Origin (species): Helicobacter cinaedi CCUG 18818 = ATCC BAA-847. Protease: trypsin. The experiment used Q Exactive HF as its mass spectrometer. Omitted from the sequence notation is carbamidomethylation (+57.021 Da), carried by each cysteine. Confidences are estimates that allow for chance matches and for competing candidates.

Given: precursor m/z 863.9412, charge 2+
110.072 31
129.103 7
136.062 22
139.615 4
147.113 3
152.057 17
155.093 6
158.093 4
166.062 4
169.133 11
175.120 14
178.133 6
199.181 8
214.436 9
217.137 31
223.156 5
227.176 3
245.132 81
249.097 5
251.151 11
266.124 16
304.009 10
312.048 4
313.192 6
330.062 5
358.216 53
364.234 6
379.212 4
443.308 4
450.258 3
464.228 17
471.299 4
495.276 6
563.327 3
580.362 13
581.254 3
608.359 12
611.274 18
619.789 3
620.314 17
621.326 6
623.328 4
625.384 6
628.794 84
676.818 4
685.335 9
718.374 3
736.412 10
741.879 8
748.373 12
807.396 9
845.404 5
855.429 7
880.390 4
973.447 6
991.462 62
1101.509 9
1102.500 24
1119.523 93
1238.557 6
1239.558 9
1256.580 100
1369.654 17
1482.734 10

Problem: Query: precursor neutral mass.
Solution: 1725.868 Da; that is (m/z − 1.00728) times 2.

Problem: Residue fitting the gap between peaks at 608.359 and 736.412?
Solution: The residue matching the gap of 128.053 is glutamine (Q), residue mass 128.059.

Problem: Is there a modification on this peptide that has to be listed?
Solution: No, none to report.

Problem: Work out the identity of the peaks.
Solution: 175.120 (y1) | 464.228 (y4) | 620.314 (y6) | 748.373 (y7) | 991.462 (y9) | 1119.523 (y10) | 1256.580 (y11) | 628.794 (y11^2+) | 1369.654 (y12) | 685.335 (y12^2+) | 1482.734 (y13) | 741.879 (y13^2+) | 807.396 (y14^2+) | 245.132 (b2) | 358.216 (b3) | 471.299 (b4) | 608.359 (b5) | 736.412 (b6) | 158.093 (y1-NH3) | 973.447 (y9-H2O) | 1101.509 (y10-H2O) | 1102.500 (y10-NH3) | 1238.557 (y11-H2O) | 1239.558 (y11-NH3) | 619.789 (y11-H2O^2+) | 676.818 (y12-NH3^2+) | 623.328 (b11-H2O^2+) | 217.137 (a2) | 443.308 (a4) | 580.362 (a5) | 855.429 (parent-NH3^2+) | 199.181 (LI-CO internal) | 223.156 (IH-CO internal) | 227.176 (LI internal) | 251.151 (IH internal) | 266.124 (HQ internal) | 364.234 (LIH internal) | 379.212 (IHQ internal) | 495.276 (MLIH internal) | 110.072 (Imm-H)

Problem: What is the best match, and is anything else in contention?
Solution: LMLIHQENQGVSMAR [firm, 99%]